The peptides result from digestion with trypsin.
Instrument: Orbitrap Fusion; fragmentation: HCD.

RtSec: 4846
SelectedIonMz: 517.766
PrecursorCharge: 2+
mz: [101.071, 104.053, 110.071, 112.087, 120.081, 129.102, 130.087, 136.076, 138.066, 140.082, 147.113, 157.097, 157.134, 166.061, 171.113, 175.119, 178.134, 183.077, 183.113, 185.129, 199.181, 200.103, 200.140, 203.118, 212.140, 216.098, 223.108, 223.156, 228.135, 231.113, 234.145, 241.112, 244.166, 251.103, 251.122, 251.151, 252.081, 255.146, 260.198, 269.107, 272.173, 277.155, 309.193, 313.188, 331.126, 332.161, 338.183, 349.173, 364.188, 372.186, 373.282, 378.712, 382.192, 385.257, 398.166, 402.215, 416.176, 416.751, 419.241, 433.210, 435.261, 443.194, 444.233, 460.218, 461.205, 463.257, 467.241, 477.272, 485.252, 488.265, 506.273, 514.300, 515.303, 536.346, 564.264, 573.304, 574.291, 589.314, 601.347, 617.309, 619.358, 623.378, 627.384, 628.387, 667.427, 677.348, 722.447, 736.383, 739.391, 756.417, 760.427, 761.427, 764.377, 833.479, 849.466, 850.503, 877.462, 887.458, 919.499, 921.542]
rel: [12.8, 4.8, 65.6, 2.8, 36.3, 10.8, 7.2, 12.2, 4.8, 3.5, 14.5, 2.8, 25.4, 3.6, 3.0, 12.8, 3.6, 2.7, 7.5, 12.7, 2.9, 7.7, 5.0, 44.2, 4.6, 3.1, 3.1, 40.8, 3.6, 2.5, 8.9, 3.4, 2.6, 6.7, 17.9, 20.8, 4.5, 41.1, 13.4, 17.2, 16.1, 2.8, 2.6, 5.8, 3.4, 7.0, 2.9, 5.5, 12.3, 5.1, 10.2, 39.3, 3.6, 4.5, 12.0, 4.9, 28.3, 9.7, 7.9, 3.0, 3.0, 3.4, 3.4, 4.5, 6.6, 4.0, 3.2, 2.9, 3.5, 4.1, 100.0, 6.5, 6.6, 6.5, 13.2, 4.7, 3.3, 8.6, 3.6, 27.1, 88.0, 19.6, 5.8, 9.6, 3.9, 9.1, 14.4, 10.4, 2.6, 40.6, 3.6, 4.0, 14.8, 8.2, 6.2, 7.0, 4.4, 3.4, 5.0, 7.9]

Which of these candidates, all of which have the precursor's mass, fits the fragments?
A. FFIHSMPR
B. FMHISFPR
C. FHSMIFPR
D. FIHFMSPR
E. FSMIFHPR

B
Ion types: b and y; matched: 4 for A, 10 for B, 5 for C, 4 for D and 4 for E.

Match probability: 99%
Peak labels:
mz,ion
175.119,y1
272.173,y2
419.241,y3
506.273,y4
619.358,y5
756.417,y6
378.712,y6^2
887.458,y7
444.233,y7^2
416.176,b3
255.146,y2-NH3
402.215,y3-NH3
488.265,y4-H2O
601.347,y5-H2O
739.391,y6-NH3
398.166,b3-H2O
251.122,a2
223.156,internal-HI-CO
241.112,internal-MH-CO
251.151,internal-HI
269.107,internal-MH
332.161,internal-SFP
338.183,internal-HIS
382.192,internal-MHI
485.252,internal-HISF
104.053,imm M
110.071,imm H
112.087,imm R-NH3
120.081,imm F
Likely also present: RLMSEFLLSQDSK (3+, m/z 518.61): y1 147.113, y2 234.145, y3 349.173, y5 564.264, b5 617.309, y6 677.348, b6 764.377, b7 877.462